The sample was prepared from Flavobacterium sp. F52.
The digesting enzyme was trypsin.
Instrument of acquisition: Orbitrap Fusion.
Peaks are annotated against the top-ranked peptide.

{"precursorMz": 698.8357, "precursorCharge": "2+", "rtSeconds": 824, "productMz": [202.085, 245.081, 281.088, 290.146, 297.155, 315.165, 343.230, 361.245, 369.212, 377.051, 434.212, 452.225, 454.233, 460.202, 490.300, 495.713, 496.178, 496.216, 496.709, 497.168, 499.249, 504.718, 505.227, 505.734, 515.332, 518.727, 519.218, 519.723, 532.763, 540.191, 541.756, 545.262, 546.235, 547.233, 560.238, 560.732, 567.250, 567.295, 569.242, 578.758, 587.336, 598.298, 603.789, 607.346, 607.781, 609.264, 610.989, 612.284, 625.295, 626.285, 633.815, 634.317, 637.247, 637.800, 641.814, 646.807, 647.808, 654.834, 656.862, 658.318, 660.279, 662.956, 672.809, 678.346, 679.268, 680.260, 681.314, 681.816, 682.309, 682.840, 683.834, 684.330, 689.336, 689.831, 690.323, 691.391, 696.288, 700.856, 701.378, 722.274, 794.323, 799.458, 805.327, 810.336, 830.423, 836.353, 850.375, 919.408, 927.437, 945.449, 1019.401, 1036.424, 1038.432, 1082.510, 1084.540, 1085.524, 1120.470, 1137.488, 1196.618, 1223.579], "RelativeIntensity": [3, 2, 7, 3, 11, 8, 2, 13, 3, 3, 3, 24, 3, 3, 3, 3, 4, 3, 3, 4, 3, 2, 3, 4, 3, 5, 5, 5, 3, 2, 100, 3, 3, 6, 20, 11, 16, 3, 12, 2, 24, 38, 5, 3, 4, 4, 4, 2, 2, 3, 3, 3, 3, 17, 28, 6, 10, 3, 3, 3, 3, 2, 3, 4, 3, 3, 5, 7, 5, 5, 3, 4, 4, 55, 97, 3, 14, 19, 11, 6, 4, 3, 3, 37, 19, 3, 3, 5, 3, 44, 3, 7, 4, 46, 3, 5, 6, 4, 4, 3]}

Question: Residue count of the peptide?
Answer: Peptide length = 12 residues.

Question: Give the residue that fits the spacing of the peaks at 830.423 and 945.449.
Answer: The separation is 115.026, consistent with aspartate (D) at residue mass 115.027.

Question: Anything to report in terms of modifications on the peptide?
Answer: Nope.

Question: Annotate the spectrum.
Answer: y9²⁺ (541.76) | prec-NH3²⁺ (690.32) | prec-H2O²⁺ (689.83) | y9 (1082.51) | y8 (945.45) | y10²⁺ (598.30) | b7 (810.34) | y11²⁺ (641.81) | b4 (452.23) | y5 (587.34) | b10-H2O²⁺ (560.24) | y7 (830.42) | b5 (567.25) | b6 (696.29) | y3 (361.25) | b10²⁺ (569.24) | y6 (701.38) | b10-NH3²⁺ (560.73) | b3-H2O (297.16) | b3 (315.17) | b9 (1036.42) | b9²⁺ (518.73) | b10 (1137.49) | internal HDEN (496.18) | y8-H2O (927.44) | b9-NH3 (1019.40) | b4-H2O (434.21) | b6-NH3 (679.27) | b2 (202.09) | y3-H2O (343.23)

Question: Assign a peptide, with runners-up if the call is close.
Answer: NSIHDENPETIK
ID confidence: 99%

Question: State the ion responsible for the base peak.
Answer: That peak, m/z 541.756, is y9²⁺: the last 9 residues (HDENPETIK), charge 2+.

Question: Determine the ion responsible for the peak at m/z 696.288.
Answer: The ion b6 gives the peak at m/z 696.288; it corresponds to the first 6 residues (NSIHDE), charge 1+.